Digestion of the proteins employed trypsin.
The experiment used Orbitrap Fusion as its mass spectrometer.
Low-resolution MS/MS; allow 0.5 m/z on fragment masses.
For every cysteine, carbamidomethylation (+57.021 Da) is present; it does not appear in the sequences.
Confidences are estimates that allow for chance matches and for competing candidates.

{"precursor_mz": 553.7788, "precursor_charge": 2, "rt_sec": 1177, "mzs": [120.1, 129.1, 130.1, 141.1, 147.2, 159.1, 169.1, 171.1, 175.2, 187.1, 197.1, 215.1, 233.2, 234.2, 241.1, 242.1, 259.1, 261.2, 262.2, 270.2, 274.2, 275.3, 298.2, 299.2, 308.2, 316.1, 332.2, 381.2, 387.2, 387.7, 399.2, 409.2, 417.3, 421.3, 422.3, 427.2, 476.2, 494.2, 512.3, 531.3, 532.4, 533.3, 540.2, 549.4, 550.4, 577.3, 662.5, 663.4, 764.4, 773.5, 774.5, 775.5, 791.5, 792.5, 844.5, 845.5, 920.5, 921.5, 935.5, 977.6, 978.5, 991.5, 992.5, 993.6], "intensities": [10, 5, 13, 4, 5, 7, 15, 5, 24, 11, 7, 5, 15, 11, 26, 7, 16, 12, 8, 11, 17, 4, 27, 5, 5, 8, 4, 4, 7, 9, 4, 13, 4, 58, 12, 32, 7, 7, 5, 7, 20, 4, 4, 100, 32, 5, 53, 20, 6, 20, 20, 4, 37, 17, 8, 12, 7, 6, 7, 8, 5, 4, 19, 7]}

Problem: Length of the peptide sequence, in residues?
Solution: It has 9 residues.

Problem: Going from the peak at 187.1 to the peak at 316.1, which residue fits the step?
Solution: Observed 129.0, residue mass 129.0, matched to glutamate (E).

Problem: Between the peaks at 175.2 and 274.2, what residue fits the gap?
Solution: Measured gap 99.0 versus residue mass 99.1: a match to valine (V).

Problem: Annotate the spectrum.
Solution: y1+ +R 175.2; y2+ +V 274.2; y3+ +F 421.3; y4+ +Q 549.4; y5+ +I 662.5; y6+ +E 791.5; y7+ +E 920.5; y8+ +G 977.6; b2+ +EG 187.1; b3+ +E 316.1; y4-H2O+ 531.3; y4-NH3+ 532.4; y6-H2O+ 773.5; y6-NH3+ 774.5; b2-H2O+ 169.1; b3-H2O+ 298.2; b4-H2O+ 427.2; b5-H2O+ 540.2; a2+ 159.1; imm. F 120.1; y3+ isotope 422.3; y4-NH3+ isotope 533.3; y4+ isotope 550.4; y5+ isotope 663.4; y6-NH3+ isotope 775.5; y6+ isotope 792.5; y8+ isotope 978.5

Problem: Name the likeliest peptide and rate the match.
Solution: EGEEIQFVR
ID confidence: 0.99

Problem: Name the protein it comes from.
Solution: Glutamate--tRNA ligase (gltX, A9A423), residues 544 to 552.

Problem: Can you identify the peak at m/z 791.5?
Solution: mz=791.5; ion=y6+; description=the last 6 residues (EIQFVR), charge 1+

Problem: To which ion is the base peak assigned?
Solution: Ion: y4+. m/z: 549.4. Corresponds to the last 4 residues (QFVR), charge 1+.

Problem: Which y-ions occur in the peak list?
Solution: y1, y2, y3, y4, y5, y6, y7 and y8.